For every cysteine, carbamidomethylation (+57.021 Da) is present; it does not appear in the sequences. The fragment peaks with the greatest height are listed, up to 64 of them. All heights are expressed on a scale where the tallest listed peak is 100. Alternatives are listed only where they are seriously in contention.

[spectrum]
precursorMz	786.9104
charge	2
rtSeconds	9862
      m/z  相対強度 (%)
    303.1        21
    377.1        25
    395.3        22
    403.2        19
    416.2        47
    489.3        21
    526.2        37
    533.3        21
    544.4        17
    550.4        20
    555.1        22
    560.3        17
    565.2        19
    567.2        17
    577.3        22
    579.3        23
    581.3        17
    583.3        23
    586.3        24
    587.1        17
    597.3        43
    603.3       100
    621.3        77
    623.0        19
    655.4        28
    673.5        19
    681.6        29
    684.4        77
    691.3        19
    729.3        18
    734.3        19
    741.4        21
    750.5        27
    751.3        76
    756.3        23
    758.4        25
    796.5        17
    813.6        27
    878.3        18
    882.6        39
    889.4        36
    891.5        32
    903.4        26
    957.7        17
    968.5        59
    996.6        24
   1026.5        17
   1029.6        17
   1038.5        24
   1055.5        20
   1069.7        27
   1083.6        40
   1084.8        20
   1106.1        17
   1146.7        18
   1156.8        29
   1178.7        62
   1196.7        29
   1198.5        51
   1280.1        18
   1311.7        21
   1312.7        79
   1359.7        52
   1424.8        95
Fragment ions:
395.3,y3
526.2,y4
597.3,y5
684.4,y6
882.6,y8
996.6,y9
1083.6,y10
1196.7,y11
1359.7,y12
377.1,b3
577.3,b5
691.3,b6
889.4,b8
1178.7,b11
579.3,y5-18
560.3,b5-17
1029.6,b10-18
Suggested sequence: NVYLSNVVSAMTFK (prob. 0.99)
Mods: none; Molecular formula: C71H113N17O21S; Explained intensity: 29%; Protein match: Dipeptidyl peptidase 3 (CGC20_24150, A0A504XW31); Protein positions: 386-399; Measured neutral mass: 1571.806 Da

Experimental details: Biological source: Leishmania donovani. The sample: strain: HU3; material: promastigote cells; time: mid-logarithmic growth phase; medium: RPMI with 10% fetal bovine serum and hemin. Digest: trypsin. Instrument = LTQ Orbitrap Velos. Fragment tolerance: 0.5 m/z.